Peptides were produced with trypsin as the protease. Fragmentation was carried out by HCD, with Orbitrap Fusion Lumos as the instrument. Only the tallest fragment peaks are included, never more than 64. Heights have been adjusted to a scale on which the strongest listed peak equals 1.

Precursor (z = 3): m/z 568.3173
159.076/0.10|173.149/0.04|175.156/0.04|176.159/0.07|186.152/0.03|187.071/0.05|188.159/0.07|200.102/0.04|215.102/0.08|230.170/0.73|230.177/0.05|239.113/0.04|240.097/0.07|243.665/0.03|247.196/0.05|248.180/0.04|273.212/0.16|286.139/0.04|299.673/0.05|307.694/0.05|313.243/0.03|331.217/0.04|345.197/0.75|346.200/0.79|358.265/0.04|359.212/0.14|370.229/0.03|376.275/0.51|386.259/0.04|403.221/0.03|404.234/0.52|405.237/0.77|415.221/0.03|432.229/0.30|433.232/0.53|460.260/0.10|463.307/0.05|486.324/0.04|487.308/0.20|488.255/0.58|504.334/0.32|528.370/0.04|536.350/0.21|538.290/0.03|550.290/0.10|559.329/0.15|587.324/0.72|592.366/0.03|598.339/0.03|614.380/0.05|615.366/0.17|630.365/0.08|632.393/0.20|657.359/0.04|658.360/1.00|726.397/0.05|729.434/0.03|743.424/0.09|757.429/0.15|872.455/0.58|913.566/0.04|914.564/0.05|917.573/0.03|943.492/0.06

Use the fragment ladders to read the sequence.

The precursor, m/z 568.3173 with charge state 3+, has neutral mass 1701.930 Da.

y ladder, read from the C-terminal end, beginning with water plus a proton (19.018):
y1 376.275: +357.257 = K(+229.16)
y2 504.334: +128.059 = Q
y3 632.393: +128.059 = Q
The last y ion falls 1070.54 short of MH+, which corresponds to a stretch that the mass alone does not identify

b ladder as read from the N-terminus, with a proton (1.007) as the base:
b1 359.212: +358.205 = E with the terminal +229.16
b2 488.255: +129.043 = E
b3 587.324: +99.069 = V
b4 658.360: +71.036 = A
b5 757.429: +99.069 = V
b6 872.455: +115.026 = D
b7 943.492: +71.037 = A

Given the precursor mass, the b ion at 943.492 and the y ion at 632.393 break bonds that are 128.06 apart: Q

[TMT6plex]-EEVAVDAQQQK[TMT6plex] is the matched peptide, and its calculated mass is 1701.930 Da.

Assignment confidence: 0.99
Identified fragments: 159.076: int(DA-CO), 187.071: int(DA), 200.102: int(AQ), 215.102: int(VD), 230.170: tag ion, 286.139: int(AVD), 331.217: a1, 358.265: y1-H2O, 359.212: b1, 376.275: y1, 460.260: a2, 486.324: y2-H2O, 487.308: y2-NH3, 488.255: b2, 504.334: y2, 559.329: a3, 587.324: b3, 614.380: y3-H2O, 615.366: y3-NH3, 630.365: a4, 632.393: y3, 658.360: b4, 729.434: a5, 743.424: y4-NH3, 757.429: b5, 872.455: b6, 943.492: b7